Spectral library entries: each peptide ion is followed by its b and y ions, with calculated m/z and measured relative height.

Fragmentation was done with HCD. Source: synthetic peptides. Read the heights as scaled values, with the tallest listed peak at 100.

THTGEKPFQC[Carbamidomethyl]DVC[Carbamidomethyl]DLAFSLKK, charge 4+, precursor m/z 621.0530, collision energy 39
147.113	28 y1+
239.114	100 b2+
275.208	34 y2+
300.152	6 b8+++
311.700	6 y5++
340.162	16 b3+
347.218	3 y6++
388.292	11 y3+
396.182	3 b10+++
449.725	3 b8++
475.324	29 y4+
513.754	7 b9++
526.226	8 b5+
593.769	6 b10++
622.392	34 y5+
651.283	44 b11++
654.321	13 b6+
693.429	40 y6+
700.817	12 b12++
806.513	7 y7+
838.346	9 b14++
898.442	4 b8+
921.540	10 y8+
1026.500	5 b9+
1081.571	7 y9+

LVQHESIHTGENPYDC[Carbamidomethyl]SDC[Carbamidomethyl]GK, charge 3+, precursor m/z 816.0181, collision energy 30
147.113	11 y1+
213.160	32 b2+
341.218	16 b3+
364.165	47 y3+
472.751	23 b8++
478.277	13 b4+
479.192	13 y4+
523.275	14 b9++
551.202	55 y9++
551.786	10 b10++
566.224	16 y5+
607.320	14 b5+
616.307	29 b11++
673.328	64 b12++
694.352	11 b6+
721.855	14 b13++
726.255	48 y6+
820.309	10 y14++
841.281	47 y7+
860.900	14 b15++
920.367	17 y16++
944.495	10 b8+
984.889	15 y17++
1004.345	26 y8+
1053.418	40 y18++
1101.398	100 y9+
1117.447	14 y19++
1215.441	26 y10+
1231.607	9 b11+
1345.650	14 b12+
1401.505	18 y12+

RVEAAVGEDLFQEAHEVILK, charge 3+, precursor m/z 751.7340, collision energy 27
147.113	48 y1+
260.197	48 y2+
342.195	3 b7++
369.729	9 y6++
373.281	18 y3+
385.219	6 b3+
405.248	10 y7++
406.717	4 b8++
456.257	4 b4+
464.230	22 b9++
469.769	8 y8++
472.349	11 y4+
520.772	19 b10++
527.294	17 b5+
533.798	20 y9++
594.306	13 b11++
601.392	14 y5+
607.332	37 y10++
626.362	38 b6+
658.336	4 b12++
663.874	27 y11++
683.383	10 b7+
721.388	10 y12++
722.857	8 b13++
738.451	33 y6+
809.488	32 y7+
814.420	10 y14++
826.905	15 b15++
891.426	46 b16++
927.453	100 b9+
934.991	8 y17++
938.531	46 y8+
940.961	79 b17++
997.503	85 b18++
1040.537	75 b10+
1054.045	38 b19++
1066.589	40 y9+
1187.605	22 b11+
1213.658	24 y10+
1315.664	5 b12+
1444.707	4 b13+
1515.744	5 b14+

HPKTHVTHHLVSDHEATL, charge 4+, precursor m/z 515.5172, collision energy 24
132.102	59 y1+
233.150	58 y2+
359.190	31 b9+++
396.884	70 b10+++
429.907	36 b11+++
469.751	34 b8++
497.260	19 b13+++
538.281	77 b9++
561.283	20 y10++
585.961	100 b15+++
609.640	73 b16+++
641.334	76 y17+++
643.322	76 b17+++
680.336	20 y12++
772.347	23 y7+
871.416	50 y8+

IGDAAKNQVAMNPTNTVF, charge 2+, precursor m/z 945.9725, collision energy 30
166.086	8 y1+
171.113	18 b2+
265.155	15 y2+
286.140	22 b3+
357.177	33 b4+
428.214	25 b5+
449.243	4 b9++
480.245	3 y4+
484.762	7 b10++
550.282	8 b11++
556.309	26 b6+
581.293	5 y5+
607.303	12 b12++
655.830	5 b13++
670.352	16 b7+
678.346	51 y6+
706.354	7 b14++
763.375	7 b15++
792.389	22 y7+
798.410	38 b8+
813.899	20 b16++
897.479	66 b9+
968.516	39 b10+
1099.556	49 b11+
1213.599	100 b12+
1411.700	10 b14+

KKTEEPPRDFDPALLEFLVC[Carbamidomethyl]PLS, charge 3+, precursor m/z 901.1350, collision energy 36
106.050	2 y1+
129.102	58 b2++
219.134	22 y2+
257.197	8 b2+
316.187	100 y3+
476.217	56 y4+
616.330	16 b5+
672.333	21 b11++
688.370	6 y6+
713.383	4 b6+
756.378	32 b13++
812.920	53 b14++
869.462	41 b15++
933.983	79 b16++
1007.518	56 b17++
1064.060	36 b18++
1113.594	20 b19++
1193.609	14 b20++
1343.659	13 b11+

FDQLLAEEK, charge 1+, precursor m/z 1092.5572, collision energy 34
147.113	5 y1+
263.103	10 b2+
276.155	18 y2+
391.161	100 b3+
405.198	14 y3+
476.235	70 y4+
504.245	53 b4+
589.319	47 y5+
617.329	15 b5+
688.366	11 b6+
702.403	15 y6+
817.409	6 b7+
830.462	11 y7+
945.489	3 y8+
946.452	3 b8+

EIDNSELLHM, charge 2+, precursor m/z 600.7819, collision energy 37
150.058	2 y1+
243.134	6 b2+
287.117	100 y2+
358.161	1 b3+
400.201	23 y3+
422.205	1 y7++
513.285	13 y4+
559.236	9 b5+
642.328	7 y5+
729.360	11 y6+
843.403	6 y7+
958.430	14 y8+

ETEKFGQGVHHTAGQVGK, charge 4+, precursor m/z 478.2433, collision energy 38
147.113	47 y1+
204.134	100 y2+
231.098	5 b2+
303.203	45 y3+
399.217	14 y8++
467.746	15 y9++
488.283	28 y5+
545.791	16 y11++
557.270	3 b10++
559.320	25 y6+
638.331	6 y13++
660.367	38 y7+
711.865	17 y14++
797.426	36 y8+
934.485	10 y9+

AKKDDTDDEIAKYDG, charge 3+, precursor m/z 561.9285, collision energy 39
191.066	16 y2+
200.139	100 b2+
277.134	1 y5++
279.648	4 b5++
328.234	4 b3+
330.172	3 b6++
333.676	3 y6++
354.130	26 y3+
387.685	14 b7++
443.261	11 b4+
445.199	18 b8++
482.225	46 y4+
509.720	4 b9++
513.225	1 y9++
553.262	70 y5+
558.288	14 b5+
659.336	10 b6+
666.346	13 y6+
774.363	11 b7+
795.388	2 y7+
889.390	12 b8+
910.415	1 y8+
1018.432	13 b9+
1131.516	2 b10+
1202.554	1 b11+

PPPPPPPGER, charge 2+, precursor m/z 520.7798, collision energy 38
175.119	11 y1+
195.113	46 b2+
278.148	28 y5++
292.166	2 b3+
326.674	66 y6++
361.183	1 y3+
375.201	94 y7++
389.218	1 b4+
423.727	60 y8++
458.236	17 y4+
472.253	24 y9++
555.289	43 y5+
652.341	90 y6+
749.394	100 y7+
846.447	100 y8+
943.500	14 y9+

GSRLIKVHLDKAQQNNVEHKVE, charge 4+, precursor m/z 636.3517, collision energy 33
148.060	56 y1+
247.129	28 y2+
256.645	4 y4++
301.162	9 b3+
375.224	42 y3+
377.750	14 b7++
414.246	5 b4+
446.280	100 b8++
482.956	12 b13+++
502.822	30 b9++
512.283	30 y4+
525.642	8 b14+++
527.330	29 b5+
560.335	37 b10++
563.657	23 b15+++
596.971	15 y15+++
601.671	27 b16+++
624.383	20 b11++
629.994	5 y16+++
634.694	17 b17+++
641.325	26 y5+
655.425	51 b6+
659.901	18 b12++
677.708	15 b18+++
712.368	9 y12++
723.394	19 b19+++
740.394	16 y6+
754.493	29 b7+
766.093	12 b20+++
769.882	7 y13++
787.960	12 b14++
826.424	13 y14++
844.981	6 b15++
854.437	9 y7+
891.552	6 b8+
902.003	7 b16++
968.480	8 y8+
1016.058	10 b18++
1119.663	6 b10+